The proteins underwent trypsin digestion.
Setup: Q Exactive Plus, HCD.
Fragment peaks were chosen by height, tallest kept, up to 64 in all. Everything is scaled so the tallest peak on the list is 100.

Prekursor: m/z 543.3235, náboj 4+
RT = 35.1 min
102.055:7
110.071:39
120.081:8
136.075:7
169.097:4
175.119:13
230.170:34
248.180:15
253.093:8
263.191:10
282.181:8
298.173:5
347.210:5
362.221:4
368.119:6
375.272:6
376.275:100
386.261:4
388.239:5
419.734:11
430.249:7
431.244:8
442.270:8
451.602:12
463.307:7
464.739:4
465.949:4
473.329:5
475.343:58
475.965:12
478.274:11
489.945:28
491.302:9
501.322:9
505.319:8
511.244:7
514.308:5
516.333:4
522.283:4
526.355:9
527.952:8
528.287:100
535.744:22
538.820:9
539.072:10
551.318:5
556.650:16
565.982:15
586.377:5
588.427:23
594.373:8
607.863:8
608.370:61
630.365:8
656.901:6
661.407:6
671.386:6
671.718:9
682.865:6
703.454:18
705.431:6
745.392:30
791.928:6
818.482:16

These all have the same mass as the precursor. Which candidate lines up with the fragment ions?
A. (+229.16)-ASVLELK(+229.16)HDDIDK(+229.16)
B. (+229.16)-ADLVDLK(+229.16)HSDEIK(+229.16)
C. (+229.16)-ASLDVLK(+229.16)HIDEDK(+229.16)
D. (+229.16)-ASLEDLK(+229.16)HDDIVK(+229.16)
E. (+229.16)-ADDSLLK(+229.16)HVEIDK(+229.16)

Candidate D.

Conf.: firm
Marked peaks:
imm. E 102.055
imm. H 110.071
cleaved tag 230.170
internal HD 253.093
internal HDD 368.119
y1 376.275
b2 388.239
b8^3+ 451.602
a3 473.329
y2 475.343
y8^3+ 475.965
y6^2+ 478.274
b9^3+ 489.945
b3 501.322
y9^3+ 514.308
b10^3+ 528.287
precursor-H2O^4+ 538.820
precursor-H2O^4+ isotope 539.072
b11^3+ 565.982
internal DLK(+229.16) 586.377
y3 588.427
b7^2+ 608.370
b4 630.365
y7^2+ 656.901
y4 703.454
b5 745.392
b10^2+ 791.928
y5 818.482